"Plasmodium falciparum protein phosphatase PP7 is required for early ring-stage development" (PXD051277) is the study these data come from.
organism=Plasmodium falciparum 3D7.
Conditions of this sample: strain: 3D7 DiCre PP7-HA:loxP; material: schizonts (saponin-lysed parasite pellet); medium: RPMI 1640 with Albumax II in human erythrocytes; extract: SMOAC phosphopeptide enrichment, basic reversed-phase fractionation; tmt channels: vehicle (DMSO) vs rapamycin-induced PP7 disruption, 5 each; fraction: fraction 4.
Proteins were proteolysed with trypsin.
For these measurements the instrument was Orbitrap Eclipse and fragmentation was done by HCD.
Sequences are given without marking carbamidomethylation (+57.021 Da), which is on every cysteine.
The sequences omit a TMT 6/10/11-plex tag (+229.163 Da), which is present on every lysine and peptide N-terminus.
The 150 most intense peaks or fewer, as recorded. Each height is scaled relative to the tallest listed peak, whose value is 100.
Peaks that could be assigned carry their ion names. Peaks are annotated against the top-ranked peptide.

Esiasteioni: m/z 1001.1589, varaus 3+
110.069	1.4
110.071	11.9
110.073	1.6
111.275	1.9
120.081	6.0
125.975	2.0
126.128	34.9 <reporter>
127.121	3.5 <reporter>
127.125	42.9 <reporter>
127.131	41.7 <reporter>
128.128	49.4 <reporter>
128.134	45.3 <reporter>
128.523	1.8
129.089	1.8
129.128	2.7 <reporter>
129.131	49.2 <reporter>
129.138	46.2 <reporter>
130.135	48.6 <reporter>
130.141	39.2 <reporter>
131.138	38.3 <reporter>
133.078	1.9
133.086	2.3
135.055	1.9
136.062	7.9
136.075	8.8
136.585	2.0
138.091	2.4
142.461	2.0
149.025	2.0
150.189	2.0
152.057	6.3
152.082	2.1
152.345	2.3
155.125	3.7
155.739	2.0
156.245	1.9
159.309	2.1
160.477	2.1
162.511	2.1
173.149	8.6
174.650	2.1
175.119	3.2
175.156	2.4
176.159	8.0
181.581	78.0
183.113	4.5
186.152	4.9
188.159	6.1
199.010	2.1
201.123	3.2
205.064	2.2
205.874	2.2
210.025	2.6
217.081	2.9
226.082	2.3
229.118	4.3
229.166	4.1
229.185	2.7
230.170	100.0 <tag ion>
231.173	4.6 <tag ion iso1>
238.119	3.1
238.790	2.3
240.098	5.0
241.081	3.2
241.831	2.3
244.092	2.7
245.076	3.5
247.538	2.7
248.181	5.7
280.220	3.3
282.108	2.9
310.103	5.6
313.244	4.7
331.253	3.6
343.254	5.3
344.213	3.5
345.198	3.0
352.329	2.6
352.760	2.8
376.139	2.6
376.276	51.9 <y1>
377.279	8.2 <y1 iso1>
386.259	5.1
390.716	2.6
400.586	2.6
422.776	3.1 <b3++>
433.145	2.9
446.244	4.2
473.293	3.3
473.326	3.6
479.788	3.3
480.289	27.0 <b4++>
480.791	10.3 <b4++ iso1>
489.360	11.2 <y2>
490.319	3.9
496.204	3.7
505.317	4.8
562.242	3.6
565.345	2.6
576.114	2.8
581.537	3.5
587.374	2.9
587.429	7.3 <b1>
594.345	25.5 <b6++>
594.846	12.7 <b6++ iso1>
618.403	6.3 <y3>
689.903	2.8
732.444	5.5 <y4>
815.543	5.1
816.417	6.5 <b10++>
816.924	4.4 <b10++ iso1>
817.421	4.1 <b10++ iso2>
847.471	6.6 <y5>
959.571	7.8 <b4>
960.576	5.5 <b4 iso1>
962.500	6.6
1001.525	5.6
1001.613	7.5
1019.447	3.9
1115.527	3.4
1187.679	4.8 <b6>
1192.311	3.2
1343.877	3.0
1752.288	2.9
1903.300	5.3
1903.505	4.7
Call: KWADIDVDDDES(ph)INDNEIK
Chance of being right: 0.99
Not ruled out: none
Modified residues: phosphorylation on S12; Molecular formula: C118[13C]12H205N27[15N]3O48P; Monoisotopic mass: 3000.4574 Da; Error: -0.8 ppm; Intensity explained: 65%; Protein match: Eukaryotic translation initiation factor 3 subunit G (PF3D7_0815600, Q8IAZ3); Location: 7-25; Protein's organism: Plasmodium falciparum; Neutral mass: 3000.455 Da